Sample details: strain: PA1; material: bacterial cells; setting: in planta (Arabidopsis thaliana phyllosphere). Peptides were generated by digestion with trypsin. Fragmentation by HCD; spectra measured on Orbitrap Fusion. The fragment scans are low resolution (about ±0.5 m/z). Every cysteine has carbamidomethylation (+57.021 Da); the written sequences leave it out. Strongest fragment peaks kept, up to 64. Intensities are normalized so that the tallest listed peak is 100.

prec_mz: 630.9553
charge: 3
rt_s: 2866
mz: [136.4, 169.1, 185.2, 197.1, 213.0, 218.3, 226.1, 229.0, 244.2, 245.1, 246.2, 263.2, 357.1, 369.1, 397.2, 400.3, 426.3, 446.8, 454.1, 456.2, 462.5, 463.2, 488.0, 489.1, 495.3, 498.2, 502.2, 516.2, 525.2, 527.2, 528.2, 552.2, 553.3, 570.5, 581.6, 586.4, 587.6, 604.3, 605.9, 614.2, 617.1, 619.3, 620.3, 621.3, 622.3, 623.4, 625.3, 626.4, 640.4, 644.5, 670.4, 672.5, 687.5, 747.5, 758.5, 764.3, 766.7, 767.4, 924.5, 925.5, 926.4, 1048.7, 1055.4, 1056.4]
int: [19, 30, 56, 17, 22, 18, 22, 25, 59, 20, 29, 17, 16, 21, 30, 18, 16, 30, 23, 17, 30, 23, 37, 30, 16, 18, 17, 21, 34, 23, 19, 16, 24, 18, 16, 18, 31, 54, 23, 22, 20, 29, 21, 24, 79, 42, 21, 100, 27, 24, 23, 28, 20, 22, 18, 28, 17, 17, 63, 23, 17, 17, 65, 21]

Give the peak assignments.
y5 at 604.3, y6 at 764.3, y7 at 924.5, y8 at 1055.4, y10^2 at 626.4, b2 at 244.2, b5 at 527.2, b6 at 640.4, b11^2 at 644.5, b2-H2O at 226.1, b6-H2O at 622.3, parent-H2O^3 at 625.3, b6-H2O iso1 at 623.4, y7 iso1 at 925.5, y8 iso1 at 1056.4

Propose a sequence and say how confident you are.
QDPSVIPVMCCDTVNR [secure]

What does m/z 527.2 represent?
That peak, m/z 527.2, is b5: the first 5 residues (QDPSV), charge 1+.

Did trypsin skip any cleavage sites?
Zero.

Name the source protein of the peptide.
Putative PQQ-linked dehydrogenase (TK0001_4166, A0A2N9ATZ4), residues 120 to 135; number of other genes with the same peptide: 2.

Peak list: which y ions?
y5, y6, y7, y8 and y10.